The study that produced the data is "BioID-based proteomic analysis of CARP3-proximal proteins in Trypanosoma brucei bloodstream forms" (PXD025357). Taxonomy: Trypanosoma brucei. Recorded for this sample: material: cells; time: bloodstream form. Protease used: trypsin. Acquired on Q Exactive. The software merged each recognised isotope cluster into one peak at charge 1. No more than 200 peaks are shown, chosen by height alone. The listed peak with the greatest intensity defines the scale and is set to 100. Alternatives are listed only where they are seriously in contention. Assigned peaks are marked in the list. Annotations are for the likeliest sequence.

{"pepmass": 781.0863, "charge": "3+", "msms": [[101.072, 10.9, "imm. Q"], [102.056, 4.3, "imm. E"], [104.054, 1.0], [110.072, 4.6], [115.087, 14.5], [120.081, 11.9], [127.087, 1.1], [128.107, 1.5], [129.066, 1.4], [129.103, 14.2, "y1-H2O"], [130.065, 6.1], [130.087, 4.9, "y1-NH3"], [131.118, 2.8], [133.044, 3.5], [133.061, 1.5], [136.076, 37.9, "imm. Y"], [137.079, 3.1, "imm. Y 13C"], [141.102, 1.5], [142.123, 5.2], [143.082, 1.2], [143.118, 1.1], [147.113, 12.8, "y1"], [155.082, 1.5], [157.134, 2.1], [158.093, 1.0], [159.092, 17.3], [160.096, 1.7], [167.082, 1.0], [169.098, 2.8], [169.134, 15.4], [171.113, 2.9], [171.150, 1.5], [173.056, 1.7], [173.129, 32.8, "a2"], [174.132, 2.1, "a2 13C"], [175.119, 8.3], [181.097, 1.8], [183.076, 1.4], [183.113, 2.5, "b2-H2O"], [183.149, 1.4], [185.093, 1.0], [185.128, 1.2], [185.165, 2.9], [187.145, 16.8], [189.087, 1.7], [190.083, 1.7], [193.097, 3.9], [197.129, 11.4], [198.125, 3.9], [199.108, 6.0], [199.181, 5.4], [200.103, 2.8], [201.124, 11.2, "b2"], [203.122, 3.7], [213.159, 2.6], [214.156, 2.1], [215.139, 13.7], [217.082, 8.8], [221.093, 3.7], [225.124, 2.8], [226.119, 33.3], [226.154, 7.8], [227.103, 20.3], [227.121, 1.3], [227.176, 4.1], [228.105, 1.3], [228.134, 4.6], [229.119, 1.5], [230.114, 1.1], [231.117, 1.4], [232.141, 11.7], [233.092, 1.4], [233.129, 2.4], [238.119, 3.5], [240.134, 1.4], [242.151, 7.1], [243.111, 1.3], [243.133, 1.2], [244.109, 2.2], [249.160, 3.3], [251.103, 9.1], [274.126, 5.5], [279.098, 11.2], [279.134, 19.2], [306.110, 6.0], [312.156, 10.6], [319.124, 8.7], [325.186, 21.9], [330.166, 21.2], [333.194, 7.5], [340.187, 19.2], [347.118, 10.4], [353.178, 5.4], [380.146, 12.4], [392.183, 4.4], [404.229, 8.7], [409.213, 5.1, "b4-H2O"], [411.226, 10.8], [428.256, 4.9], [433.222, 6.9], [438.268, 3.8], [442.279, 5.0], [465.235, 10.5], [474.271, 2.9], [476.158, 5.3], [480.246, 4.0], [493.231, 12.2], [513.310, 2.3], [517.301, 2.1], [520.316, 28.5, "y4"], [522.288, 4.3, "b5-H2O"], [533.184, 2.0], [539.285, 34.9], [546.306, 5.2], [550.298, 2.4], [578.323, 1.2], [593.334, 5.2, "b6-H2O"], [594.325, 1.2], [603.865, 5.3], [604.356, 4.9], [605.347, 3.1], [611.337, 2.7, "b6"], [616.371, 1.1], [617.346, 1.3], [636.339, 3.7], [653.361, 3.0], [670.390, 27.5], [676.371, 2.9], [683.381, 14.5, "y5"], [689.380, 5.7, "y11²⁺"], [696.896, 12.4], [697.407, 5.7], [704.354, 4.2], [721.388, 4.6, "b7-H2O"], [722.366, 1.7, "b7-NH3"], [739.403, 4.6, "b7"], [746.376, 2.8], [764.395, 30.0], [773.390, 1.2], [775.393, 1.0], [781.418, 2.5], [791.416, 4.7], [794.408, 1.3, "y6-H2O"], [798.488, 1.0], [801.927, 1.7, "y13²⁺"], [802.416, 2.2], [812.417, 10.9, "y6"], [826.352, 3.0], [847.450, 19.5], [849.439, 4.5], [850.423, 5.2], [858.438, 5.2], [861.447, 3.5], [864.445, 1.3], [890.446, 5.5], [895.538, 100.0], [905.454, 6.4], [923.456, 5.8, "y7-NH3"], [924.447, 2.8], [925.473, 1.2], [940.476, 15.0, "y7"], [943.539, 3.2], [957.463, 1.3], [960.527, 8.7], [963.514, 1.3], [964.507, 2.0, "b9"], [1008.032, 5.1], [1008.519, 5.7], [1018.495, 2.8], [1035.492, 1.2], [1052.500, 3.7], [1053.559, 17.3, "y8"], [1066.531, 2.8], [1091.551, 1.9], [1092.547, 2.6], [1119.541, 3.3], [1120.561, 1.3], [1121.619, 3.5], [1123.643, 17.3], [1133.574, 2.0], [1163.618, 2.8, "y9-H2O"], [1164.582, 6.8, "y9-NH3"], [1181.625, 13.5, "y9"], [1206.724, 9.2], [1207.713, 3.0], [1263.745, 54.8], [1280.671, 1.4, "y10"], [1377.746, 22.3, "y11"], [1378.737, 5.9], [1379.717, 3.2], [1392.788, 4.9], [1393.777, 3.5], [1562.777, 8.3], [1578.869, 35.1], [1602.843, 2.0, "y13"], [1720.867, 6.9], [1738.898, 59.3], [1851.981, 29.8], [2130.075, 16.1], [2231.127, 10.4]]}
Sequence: SLPELAQPQPVQLQEYPYLK (95%)
Error: +0.2 ppm; Matched intensity: 21%; Bond coverage: 12 of 19; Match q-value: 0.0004; Source protein: ATP-dependent DEAD/H RNA helicase, putative (Tb03.48O8.220, Q582X2); Position in protein: 540-559; Species: Trypanosoma brucei